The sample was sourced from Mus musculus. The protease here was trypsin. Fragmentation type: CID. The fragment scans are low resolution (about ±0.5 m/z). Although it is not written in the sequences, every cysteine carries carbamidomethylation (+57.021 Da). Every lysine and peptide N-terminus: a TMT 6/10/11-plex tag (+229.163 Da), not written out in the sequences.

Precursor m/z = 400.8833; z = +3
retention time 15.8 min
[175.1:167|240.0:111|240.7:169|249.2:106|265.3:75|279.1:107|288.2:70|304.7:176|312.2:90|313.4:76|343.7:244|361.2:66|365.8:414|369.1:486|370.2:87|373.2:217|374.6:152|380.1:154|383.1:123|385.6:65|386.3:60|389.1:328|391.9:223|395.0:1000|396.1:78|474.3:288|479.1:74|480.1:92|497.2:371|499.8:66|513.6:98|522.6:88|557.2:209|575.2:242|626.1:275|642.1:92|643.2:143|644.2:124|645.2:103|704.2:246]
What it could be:
1. MLTEQGHR	very high, 99%
Mods: only the fixed ones
Error: -0.3 ppm
Bond coverage: 7 of 7
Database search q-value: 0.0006
Species: Mus musculus
Observed mass: 1199.628 Da
Residues whose order the peaks leave open: none
Peak identities:
175.1 → y1
312.2 → y2
369.1 → y3
497.2 → y4
249.2 → y4^2
626.1 → y5
361.2 → b1
474.3 → b2
575.2 → b3
288.2 → b3^2
704.2 → b4
513.6 → b7^2
557.2 → b3-H2O
343.7 → b4-H2O^2
395.0 → precursor-H2O^3
370.2 → y3 isotope